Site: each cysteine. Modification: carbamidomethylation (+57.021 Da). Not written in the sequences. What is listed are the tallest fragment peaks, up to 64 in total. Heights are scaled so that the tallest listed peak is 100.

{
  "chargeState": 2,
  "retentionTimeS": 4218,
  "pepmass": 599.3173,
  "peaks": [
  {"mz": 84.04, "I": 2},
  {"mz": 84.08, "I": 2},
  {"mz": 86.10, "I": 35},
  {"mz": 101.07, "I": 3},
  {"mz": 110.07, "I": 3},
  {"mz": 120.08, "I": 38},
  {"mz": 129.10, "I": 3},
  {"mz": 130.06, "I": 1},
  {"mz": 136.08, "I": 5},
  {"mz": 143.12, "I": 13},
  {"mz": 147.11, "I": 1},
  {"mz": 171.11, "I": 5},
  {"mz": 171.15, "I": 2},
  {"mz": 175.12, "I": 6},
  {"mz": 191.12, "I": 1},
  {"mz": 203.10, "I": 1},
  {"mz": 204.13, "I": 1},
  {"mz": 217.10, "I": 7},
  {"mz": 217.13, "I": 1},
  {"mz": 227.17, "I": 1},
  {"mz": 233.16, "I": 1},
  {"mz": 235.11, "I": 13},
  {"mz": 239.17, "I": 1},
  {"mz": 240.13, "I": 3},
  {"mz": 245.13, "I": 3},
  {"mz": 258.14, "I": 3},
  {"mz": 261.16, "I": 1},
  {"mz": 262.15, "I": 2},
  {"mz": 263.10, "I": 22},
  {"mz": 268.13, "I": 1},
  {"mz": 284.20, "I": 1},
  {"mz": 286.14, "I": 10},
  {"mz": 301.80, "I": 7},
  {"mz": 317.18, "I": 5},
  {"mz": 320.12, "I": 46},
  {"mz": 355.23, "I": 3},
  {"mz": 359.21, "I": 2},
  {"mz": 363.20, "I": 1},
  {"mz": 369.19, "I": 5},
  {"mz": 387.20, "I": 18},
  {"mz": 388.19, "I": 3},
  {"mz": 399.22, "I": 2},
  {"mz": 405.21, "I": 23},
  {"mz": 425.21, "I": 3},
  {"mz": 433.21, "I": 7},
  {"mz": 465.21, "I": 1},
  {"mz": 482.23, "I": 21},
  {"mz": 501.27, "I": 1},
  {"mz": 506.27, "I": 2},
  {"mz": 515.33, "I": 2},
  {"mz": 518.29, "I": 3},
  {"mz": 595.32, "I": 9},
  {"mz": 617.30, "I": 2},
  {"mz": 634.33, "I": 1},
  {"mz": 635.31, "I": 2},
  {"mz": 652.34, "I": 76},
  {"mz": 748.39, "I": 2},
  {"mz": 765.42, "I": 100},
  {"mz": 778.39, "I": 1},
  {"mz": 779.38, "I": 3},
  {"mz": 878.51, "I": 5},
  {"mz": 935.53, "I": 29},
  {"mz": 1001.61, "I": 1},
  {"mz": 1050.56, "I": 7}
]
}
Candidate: FDGILGLGYSR
Match confidence: 0.99
Alternatives: none found
Mass error: +0.9 ppm | Matched intensity: 83% | Backbone bonds with an ion: 10 of 10 | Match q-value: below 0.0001 | From protein: Peptidase A1 domain-containing protein (SMACR_03712, A0A8S8ZYK3) | Residues: 188-198 | Precursor neutral mass: 1196.620 Da | Order taken from the database: none
Annotated peaks: 86.10 -> L/I immonium; 120.08 -> F immonium; 136.08 -> Y immonium; 143.12 -> internal GI-CO; 171.11 -> internal GI; 175.12 -> y1; 227.17 -> internal IL; 235.11 -> a2; 245.13 -> y2-NH3; 262.15 -> y2; 263.10 -> b2; 284.20 -> internal GIL; 286.14 -> internal DGI; 320.12 -> b3; 399.22 -> internal DGIL; 405.21 -> a4; 425.21 -> y3; 433.21 -> b4; 465.21 -> y4-NH3; 482.23 -> y4; 595.32 -> y5; 634.33 -> y6-H2O; 635.31 -> y6-NH3; 652.34 -> y6; 748.39 -> y7-NH3; 765.42 -> y7; 878.51 -> y8; 935.53 -> y9; 1050.56 -> y10

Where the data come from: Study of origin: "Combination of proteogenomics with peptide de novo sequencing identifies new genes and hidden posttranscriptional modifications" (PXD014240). This one is from Sordaria macrospora. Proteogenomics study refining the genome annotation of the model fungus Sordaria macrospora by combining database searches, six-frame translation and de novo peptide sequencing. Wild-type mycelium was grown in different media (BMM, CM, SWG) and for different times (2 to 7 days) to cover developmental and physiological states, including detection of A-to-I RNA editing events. Recorded for this sample: strain: R19027 (wild type); genotype: wild type; genome: PRJNA391581; material: mycelium; time: 7 days; medium: BMM liquid medium; method: trypsin digestion, pH 8. Protease: trypsin.